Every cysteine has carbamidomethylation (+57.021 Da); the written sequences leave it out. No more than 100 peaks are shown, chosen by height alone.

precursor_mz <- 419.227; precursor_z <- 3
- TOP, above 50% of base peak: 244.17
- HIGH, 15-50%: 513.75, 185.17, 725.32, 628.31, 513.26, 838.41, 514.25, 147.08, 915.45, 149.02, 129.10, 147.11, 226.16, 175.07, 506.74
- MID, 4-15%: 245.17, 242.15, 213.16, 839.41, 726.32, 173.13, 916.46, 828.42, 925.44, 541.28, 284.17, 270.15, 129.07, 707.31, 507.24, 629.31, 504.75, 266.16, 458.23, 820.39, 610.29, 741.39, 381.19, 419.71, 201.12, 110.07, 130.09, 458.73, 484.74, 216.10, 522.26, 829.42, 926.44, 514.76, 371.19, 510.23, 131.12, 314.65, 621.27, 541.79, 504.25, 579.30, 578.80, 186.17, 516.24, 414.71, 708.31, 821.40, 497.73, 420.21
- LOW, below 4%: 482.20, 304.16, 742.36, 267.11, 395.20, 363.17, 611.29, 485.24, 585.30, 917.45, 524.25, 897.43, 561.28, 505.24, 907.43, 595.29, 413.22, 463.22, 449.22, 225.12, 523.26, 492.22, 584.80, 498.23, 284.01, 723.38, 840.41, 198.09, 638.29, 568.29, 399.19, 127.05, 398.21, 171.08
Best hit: VLQSSLSQEHK
ID confidence: 99%
Modified residues: none
Formula: C53H90N16O19
Explained intensity: 43%
Species: Homo sapiens
Precursor neutral mass: 1254.659 Da
Order not shown by the fragments: none
Peak assignments: 513.75 [y9-NH3²⁺], 185.17 [a2], 628.31 [y5], 513.26 [y9-H2O²⁺], 514.25 [y9-NH3²⁺+i], 915.45 [y8], 129.10 [y1-H2O], 147.11 [y1], 213.16 [b2], 916.46 [y8+i], 828.42 [y7], 541.28 [y4], 284.17 [y2], 629.31 [y5+i], 266.16 [y2-H2O], 458.23 [y8²⁺], 610.29 [y5-H2O], 741.39 [y6], 110.07 [immonium H], 130.09 [y1-NH3], 458.73 [y8²⁺+i], 522.26 [y9²⁺], 514.76 [y9-NH3²⁺+2i], 371.19 [y6²⁺], 314.65 [y5²⁺], 579.30 [y10²⁺+i], 578.80 [y10²⁺], 186.17 [a2+i], 414.71 [y7²⁺], 482.20 [int SQEH], 395.20 [y3-H2O], 611.29 [y5-NH3], 524.25 [y4-NH3], 413.22 [y3], 449.22 [y8-H2O²⁺], 523.26 [y4-H2O], 723.38 [y6-H2O]

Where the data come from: Taxon: Homo sapiens. For these spectra the fragmentation method was HCD.